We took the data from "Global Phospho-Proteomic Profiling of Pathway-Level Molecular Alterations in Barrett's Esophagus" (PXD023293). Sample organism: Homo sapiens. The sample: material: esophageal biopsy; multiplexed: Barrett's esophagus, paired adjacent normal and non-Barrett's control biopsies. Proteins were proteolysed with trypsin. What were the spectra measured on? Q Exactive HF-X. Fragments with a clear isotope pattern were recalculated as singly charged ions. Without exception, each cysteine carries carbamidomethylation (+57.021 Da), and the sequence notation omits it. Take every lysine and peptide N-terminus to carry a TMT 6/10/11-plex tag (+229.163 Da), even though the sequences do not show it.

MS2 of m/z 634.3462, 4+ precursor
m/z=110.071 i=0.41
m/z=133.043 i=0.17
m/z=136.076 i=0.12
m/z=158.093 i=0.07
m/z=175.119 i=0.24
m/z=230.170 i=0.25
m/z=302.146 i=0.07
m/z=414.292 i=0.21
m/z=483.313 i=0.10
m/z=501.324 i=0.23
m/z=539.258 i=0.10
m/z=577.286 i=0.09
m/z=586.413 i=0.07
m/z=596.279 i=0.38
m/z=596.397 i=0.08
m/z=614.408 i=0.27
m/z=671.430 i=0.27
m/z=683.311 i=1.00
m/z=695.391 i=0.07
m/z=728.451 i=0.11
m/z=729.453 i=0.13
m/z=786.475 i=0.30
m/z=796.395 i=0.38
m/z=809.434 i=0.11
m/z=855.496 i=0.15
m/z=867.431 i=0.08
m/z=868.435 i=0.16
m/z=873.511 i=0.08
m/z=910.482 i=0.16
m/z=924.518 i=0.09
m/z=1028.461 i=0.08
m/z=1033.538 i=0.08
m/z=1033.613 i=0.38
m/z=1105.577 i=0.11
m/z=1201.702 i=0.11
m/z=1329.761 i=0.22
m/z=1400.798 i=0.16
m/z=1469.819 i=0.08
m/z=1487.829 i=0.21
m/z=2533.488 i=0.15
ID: SMEVKPAQASHTNYLLMR (near certain)
Calculated monoisotopic mass: 2533.3551 Da | Precursor error: +0.2 ppm | Backbone bonds with an ion: 10 of 17 | Residues the ladder does not order: S1-E3, V4-K5, P6-A7, Y14-M17
Interpreted peaks: 110.071 (imm(H)); 136.076 (imm(Y)); 158.093 (y(1)-NH3+); 175.119 (y(1)+); 230.170 (tag ion); 577.286 (b(3)+); 695.391 (y(5)+); 809.434 (y(6)+); 910.482 (y(7)+); 1033.613 (b(5)+); 1201.702 (b(7)+); 1329.761 (b(8)+); 1400.798 (b(9)+); 1469.819 (b(10)-H2O+); 1487.829 (b(10)+)